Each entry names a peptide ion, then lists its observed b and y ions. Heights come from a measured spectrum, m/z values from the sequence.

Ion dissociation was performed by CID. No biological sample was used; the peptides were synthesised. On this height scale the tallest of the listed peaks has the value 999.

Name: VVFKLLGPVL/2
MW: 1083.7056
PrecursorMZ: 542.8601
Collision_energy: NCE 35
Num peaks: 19
199.1441 260 b2
328.2231 80 y3
346.2125 40 b3
385.2445 819 y4
427.7786 150 b8^2
443.7917 100 y8^2
474.3075 30 b4
477.3128 440 b9^2
493.3259 30 y9^2
498.3286 70 y5
587.3915 60 b5
611.4127 40 y6
700.4756 999 b6
739.5076 80 y7
757.4971 120 b7
854.5499 10 b8
886.5760 909 y8
953.6182 60 b9
985.6445 10 y9

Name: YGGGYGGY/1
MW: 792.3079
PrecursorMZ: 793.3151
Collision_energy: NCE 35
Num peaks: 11
239.1026 40 y2
278.1135 110 b3
296.1241 100 y3
335.1350 360 b4
459.1874 370 y4
498.1983 999 b5
516.2089 170 y5
555.2198 559 b6
573.2303 480 y6
612.2413 380 b7
630.2518 290 y7

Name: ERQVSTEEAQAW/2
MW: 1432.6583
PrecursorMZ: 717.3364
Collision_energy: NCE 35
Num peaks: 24
205.0972 20 y1
276.1343 160 y2
286.1510 20 b2
404.1928 50 y3
414.2096 20 b3
475.2299 50 y4
480.2251 10 b8^2
513.2780 140 b4
515.7437 40 b9^2
579.7729 190 b10^2
600.3100 70 b5
604.2725 50 y5
615.2914 999 b11^2
701.3577 60 b6
733.3151 20 y6
830.4003 120 b7
834.3629 50 y7
921.3948 90 y8
959.4429 150 b8
1020.4633 10 y9
1030.4800 180 b9
1148.5219 20 y10
1158.5386 430 b10
1229.5757 180 b11

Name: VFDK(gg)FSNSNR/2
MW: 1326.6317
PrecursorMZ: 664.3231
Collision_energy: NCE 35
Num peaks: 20
247.1441 90 b2
289.1619 80 y2
362.1711 100 b3
362.6723 20 y6^2
376.1939 240 y3
483.7412 310 y7^2
490.2368 380 y4
520.2458 20 b8^2
541.2547 969 y8^2
577.2689 879 y5
604.3090 440 b4
614.7889 649 y9^2
724.3373 999 y6
751.3774 529 b5
838.4094 210 b6
952.4523 170 b7
966.4752 200 y7
1039.4844 60 b8
1081.5021 350 y8
1153.5272 110 b9

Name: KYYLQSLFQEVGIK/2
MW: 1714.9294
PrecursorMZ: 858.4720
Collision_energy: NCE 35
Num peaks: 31
260.1969 20 y2
292.1656 60 b2
317.2183 150 y3
416.2867 200 y4
455.2289 90 b3
545.3293 110 y5
568.3130 250 b4
574.8192 10 y10^2
631.3611 20 y11^2
650.8323 70 b10^2
673.3879 180 y6
696.3715 200 b5
700.3665 30 b11^2
728.8772 30 b12^2
783.4036 100 b6
785.4192 80 b13^2
794.4245 130 y13^2
820.4564 629 y7
896.4876 250 b7
933.5404 310 y8
1020.5724 999 y9
1043.5560 170 b8
1148.6310 609 y10
1171.6146 90 b9
1261.7151 420 y11
1300.6572 250 b10
1399.7256 320 b11
1424.7784 460 y12
1456.7471 120 b12
1569.8312 170 b13
1587.8417 260 y13

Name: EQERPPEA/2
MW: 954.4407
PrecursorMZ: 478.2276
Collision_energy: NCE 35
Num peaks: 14
219.0975 38 y2
258.1085 25 b2
272.1297 25 b4^2
316.1503 76 y3
349.6770 63 y6^2
369.1825 379 b6^2
387.1510 51 b3
413.2031 999 y4
413.7063 329 y7^2
433.7038 734 b7^2
543.2521 76 b4
569.3042 392 y5
640.3049 139 b5
698.3468 139 y6

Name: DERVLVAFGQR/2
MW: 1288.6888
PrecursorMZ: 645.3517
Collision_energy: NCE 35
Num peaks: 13
401.1779 10 b3
507.2674 10 y4
523.3169 170 y9^2
578.3045 90 y5
587.8382 999 y10^2
613.3304 10 b5
677.3729 30 y6
712.3988 20 b6
783.4359 20 b7
790.4570 40 y7
889.5254 50 y8
930.5043 10 b8
1115.5844 10 b10

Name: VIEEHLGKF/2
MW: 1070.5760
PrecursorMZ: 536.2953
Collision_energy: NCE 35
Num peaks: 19
166.0863 50 y1
213.1598 290 b2
294.1812 60 y2
342.2024 60 b3
351.2027 170 y3
389.7083 20 b7^2
430.2191 180 y7^2
453.7558 440 b8^2
464.2867 180 y4
471.2449 40 b4
486.7611 380 y8^2
601.3456 170 y5
608.3038 110 b5
721.3879 250 b6
730.3882 210 y6
778.4094 130 b7
859.4308 999 y7
906.5043 110 b8
972.5149 60 y8

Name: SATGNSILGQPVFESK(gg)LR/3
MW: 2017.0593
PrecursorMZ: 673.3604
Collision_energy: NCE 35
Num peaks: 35
260.1241 90 b3
265.6741 10 y3^2
288.2030 70 y2
309.1901 30 y4^2
317.1456 10 b4
373.7114 60 y5^2
431.1885 130 b5
447.2456 160 y6^2
496.7798 30 y7^2
518.2205 70 b6
530.3409 110 y3
545.3062 999 y8^2
609.3355 140 y9^2
617.3729 240 y4
631.3046 190 b7
637.8462 619 y10^2
694.3882 869 y11^2
744.3887 130 b8
746.4155 210 y5
750.9303 310 y12^2
794.4463 609 y13^2
801.4101 90 b9
851.4678 220 y14^2
865.9390 50 b16^2
879.9785 579 y15^2
893.4839 480 y6
922.4811 120 b17^2
929.4687 140 b10
930.5023 549 y16^2
992.5524 40 y7
1026.5215 10 b11
1089.6051 180 y8
1125.5898 30 b12
1217.6637 20 y9
1274.6852 20 y10